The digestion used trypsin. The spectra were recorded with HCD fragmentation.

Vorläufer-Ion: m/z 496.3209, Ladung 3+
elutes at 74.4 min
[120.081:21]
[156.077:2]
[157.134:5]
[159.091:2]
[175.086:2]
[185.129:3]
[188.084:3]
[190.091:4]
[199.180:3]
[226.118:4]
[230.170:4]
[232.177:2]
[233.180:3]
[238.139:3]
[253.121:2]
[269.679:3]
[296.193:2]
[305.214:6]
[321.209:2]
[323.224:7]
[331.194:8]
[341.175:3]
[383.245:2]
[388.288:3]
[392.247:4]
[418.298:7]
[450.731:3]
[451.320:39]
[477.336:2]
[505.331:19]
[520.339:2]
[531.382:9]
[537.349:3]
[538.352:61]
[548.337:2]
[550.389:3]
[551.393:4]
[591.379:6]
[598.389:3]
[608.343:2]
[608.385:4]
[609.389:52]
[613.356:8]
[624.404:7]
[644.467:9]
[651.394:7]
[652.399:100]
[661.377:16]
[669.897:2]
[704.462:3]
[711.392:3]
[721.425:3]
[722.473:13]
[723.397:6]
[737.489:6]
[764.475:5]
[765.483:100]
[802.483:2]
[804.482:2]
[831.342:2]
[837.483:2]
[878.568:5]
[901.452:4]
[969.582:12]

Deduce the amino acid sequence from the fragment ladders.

The precursor, m/z 496.3209 with charge state 3+, has neutral mass 1485.941 Da.

y series, C-terminal residue first, counted from water plus a proton (19.018):
y1 451.320: +432.302 = K(+304.21)
y2 538.352: +87.032 = S
y3 609.389: +71.037 = A
y4 722.473: +113.084 = L/I
Gap from the last y ion to MH+: 764.48 = a gap that this step does not resolve

b ions in order from the N-terminus, measured from a proton (1.007):
b1 392.247: +391.240 = S with the terminal +304.21
b2 505.331: +113.084 = L/I
b3 652.399: +147.068 = F
b4 765.483: +113.084 = L/I
b5 878.568: +113.085 = L/I
The last b ion falls 590.37 short of MH+ minus water, which corresponds to a gap that this step does not resolve

The matching peptide is [TMTpro]-SLFIIASK[TMTpro]; 1485.942 Da is its calculated mass. The ladders do not distinguish L from I.

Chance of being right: 0.99
Peaks accounted for:
451.320	y1
538.352	y2
269.679	y2^2
609.389	y3
722.473	y4
392.247	b1
505.331	b2
652.399	b3
765.483	b4
878.568	b5
520.339	y2-H2O
591.379	y3-H2O
296.193	y3-H2O^2
704.462	y4-H2O
477.336	a2
624.404	a3
737.489	a4
157.134	int(IA-CO)
185.129	int(IA)
120.081	immonium F
305.214	cleaved tag